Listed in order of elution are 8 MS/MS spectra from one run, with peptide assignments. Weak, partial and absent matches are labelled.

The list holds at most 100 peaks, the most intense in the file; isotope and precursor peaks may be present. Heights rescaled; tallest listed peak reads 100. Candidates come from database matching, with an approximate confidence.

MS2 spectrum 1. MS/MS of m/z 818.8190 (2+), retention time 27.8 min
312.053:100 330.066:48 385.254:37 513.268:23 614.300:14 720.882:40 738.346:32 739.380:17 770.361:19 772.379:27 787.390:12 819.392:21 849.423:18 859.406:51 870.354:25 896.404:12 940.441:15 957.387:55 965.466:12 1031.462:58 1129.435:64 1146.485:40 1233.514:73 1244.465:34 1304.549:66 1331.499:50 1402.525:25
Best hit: SFASDGDSGTC(cam)S(ph)PLR (confidence 0.95)
Fragment assignments: 1233.514 y12-H3PO4, 1304.549 y13-H3PO4, 1129.435 y10, 1031.462 y10-H3PO4, 957.387 y8, 859.406 y8-H3PO4, 1331.499 y12, 1146.485 y11-H3PO4, 385.254 y3, 1244.465 y11, 772.379 y7-H3PO4, 1402.525 y13, 870.354 y7, 614.300 y5-H3PO4

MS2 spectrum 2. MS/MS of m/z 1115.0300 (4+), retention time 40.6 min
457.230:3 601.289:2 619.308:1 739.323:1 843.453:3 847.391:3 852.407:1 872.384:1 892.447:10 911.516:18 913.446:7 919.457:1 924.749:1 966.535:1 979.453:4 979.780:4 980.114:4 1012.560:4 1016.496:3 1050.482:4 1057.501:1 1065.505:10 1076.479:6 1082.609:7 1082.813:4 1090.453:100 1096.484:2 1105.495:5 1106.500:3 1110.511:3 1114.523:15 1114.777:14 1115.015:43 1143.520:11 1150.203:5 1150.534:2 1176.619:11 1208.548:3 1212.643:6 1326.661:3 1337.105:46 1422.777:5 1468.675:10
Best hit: AVRPEVNTVASSDEVC(cam)DGDREKEEPPS(ph)PIEATPPQSLLEK with an M+1 precursor (confidence 0.60)
Fragment assignments: 1337.105 b24++, 911.516 y8, 1114.777 p++++, 892.447 y16++, 1468.675 b27-H3PO4++, 1212.643 y11, 1422.777 y13, 1012.560 y9, 1326.661 b13, 843.453 y16-H3PO4++, 1110.511 p-NH3++++, 966.535 b9

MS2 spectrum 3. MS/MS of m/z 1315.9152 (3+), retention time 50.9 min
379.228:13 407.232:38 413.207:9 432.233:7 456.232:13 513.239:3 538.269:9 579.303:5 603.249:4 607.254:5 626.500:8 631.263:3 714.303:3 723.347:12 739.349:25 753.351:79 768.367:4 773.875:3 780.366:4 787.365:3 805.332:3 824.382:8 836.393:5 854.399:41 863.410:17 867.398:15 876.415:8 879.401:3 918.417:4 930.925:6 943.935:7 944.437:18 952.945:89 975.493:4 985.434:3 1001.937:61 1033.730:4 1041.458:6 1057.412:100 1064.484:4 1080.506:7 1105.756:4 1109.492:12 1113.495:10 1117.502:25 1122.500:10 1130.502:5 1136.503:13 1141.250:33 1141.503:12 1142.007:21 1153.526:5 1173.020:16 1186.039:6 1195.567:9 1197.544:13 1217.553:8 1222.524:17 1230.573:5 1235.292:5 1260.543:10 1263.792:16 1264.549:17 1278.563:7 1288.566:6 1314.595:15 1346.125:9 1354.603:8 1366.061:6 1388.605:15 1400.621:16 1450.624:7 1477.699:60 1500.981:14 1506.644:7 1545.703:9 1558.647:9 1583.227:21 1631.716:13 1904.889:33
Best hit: QVPVMQGTGMQGASIQGGSQPGGFS(ph)PGQNQVTPQDHEK with an M+1 precursor (confidence 0.90)
Fragment assignments: 952.945 y18-H3PO4++, 753.351 y6, 1001.937 y18++, 1477.699 y13, 854.399 y7, 407.232 b4-NH3, 1904.889 y18-H3PO4, 739.349 y13++, 1117.502 y22-H3PO4++, 1197.544 b12-NH3, 1631.716 y32++, 1109.492 y20++, 723.347 b7-NH3, 538.269 b5-NH3, 1195.567 y10, 1278.563 y24-NH3++, 836.393 y7-H2O

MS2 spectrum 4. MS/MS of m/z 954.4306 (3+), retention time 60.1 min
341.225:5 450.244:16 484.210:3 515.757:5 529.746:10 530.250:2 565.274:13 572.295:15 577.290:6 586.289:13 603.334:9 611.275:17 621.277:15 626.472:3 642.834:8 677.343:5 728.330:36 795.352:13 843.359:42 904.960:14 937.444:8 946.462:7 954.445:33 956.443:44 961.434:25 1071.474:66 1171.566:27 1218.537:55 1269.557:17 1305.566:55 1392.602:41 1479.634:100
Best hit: GSVTEHPSPS(ph)PLLSSSFDLDYDFQR (confidence 0.80) / GSVTEHPS(ph)PSPLLSSSFDLDYDFQR (confidence 0.20)
Fragment assignments for the first candidate: 1479.634 y12, 1071.474 y8, 1305.566 y10, 1218.537 y9, 956.443 y7, 843.359 y6, 1392.602 y11, 728.330 y5, 1171.566 b12-H3PO4, 961.434 b10-H3PO4, 611.275 b6, 450.244 y3, 565.274 y4, 586.289 b12-H3PO4++, 529.746 b11-H3PO4++, 642.834 b13-H3PO4++, 530.250 b11-H3PO4++ iso1

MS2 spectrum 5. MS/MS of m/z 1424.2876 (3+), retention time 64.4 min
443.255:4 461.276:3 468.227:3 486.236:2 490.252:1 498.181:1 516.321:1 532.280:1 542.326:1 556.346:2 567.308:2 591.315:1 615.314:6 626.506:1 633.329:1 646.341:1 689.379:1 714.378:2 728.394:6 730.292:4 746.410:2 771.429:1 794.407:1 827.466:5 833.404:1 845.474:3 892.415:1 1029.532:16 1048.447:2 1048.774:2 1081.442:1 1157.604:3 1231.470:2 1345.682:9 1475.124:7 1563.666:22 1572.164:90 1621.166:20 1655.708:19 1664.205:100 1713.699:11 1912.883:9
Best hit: FIVTLDGVPSPPGYMS(ph)DQEEDMC(cam)FEGMKPVNQTAASNK with an M+1 precursor (confidence 0.50) / FIVTLDGVPS(ph)PPGYMSDQEEDMC(cam)FEGMKPVNQTAASNK with an M+1 precursor (confidence 0.10)
Fragment assignments for the first candidate: 1664.205 y30-H3PO4++, 1572.164 b28-H3PO4++, 1621.166 b28++, 1029.532 y10, 1912.883 y17, 1345.682 y13, 1475.124 y26-H3PO4++, 728.394 b7-H2O, 827.466 b8-H2O, 1157.604 y11, 845.474 b8, 461.276 b4, 746.410 b7, 556.346 b5-H2O, 490.252 y5, 689.379 b6, 833.404 y8, 591.315 y6

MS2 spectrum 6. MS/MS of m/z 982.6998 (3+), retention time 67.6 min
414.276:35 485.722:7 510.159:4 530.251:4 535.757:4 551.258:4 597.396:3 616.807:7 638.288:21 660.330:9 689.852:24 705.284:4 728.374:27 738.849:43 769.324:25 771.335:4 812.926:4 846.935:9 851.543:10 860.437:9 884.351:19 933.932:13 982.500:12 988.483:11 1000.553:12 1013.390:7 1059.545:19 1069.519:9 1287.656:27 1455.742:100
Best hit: SVDFNNWKDWEDDS(ph)DEDMSNFDR (confidence 0.35) / S(ph)VDFNNWKDWEDDSDEDMSNFDR (confidence 0.25)
Fragment assignments for the first candidate: 769.324 y6, 638.288 y5, 884.351 y7, 1013.390 y8, 551.258 y4

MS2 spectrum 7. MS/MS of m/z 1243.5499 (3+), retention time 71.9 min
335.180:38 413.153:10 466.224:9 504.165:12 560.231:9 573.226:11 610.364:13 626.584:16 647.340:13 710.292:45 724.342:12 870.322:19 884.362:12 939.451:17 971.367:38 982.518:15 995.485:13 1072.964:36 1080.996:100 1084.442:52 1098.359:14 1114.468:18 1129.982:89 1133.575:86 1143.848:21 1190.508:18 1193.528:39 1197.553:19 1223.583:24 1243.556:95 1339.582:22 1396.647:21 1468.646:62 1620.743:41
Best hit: LGTPEANGQEENDLPPGT(ph)PDAFAQLLTC(cam)PYC(cam)DR with an M+2 precursor (confidence 0.60)
Fragment assignments: 1080.996 y19-H3PO4++, 1129.982 y19++, 1468.646 b14, 1084.442 y8, 710.292 y5, 971.367 y7, 1072.964 y18-NH3++, 1396.647 y11, 1197.553 y9, 870.322 y6

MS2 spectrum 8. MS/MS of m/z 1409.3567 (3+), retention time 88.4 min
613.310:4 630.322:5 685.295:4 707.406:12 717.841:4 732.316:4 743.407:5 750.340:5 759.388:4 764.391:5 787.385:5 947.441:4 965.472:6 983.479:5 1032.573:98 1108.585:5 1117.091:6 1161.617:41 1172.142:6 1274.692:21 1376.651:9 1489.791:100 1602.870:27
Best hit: EPVEETTKS(ph)PSDVNISAQPALSNFISQLEPEVFNSLVK with an M+2 precursor (confidence 0.25) / EPVEETTKSPSDVNISAQPALS(ph)NFISQLEPEVFNSLVK with an M+2 precursor (confidence 0.10) / EPVEETTKSPSDVNIS(ph)AQPALSNFISQLEPEVFNSLVK with an M+2 precursor (confidence 0.05) / EPVEETTKSPS(ph)DVNISAQPALSNFISQLEPEVFNSLVK with an M+2 precursor (confidence 0.05)
Fragment assignments for the first candidate: 1489.791 y13, 1032.573 y9, 1161.617 y10, 1602.870 y14, 1274.692 y11, 707.406 y6, 983.479 b9-H3PO4, 630.322 internal-PALSNF, 685.295 b6

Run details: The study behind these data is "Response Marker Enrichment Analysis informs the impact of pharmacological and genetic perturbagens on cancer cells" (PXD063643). The sample was obtained from Homo sapiens. Conditions of this sample: strain: P31/FUJ; material: acute myeloid leukaemia cell line cells; health: acute myeloid leukaemia; treatment: cytarabine; dose: 2 µM; time: 24 h; extract: phosphopeptide enrichment (TiO2). The protease used was trypsin. Measurements were performed with Q Exactive as the instrument.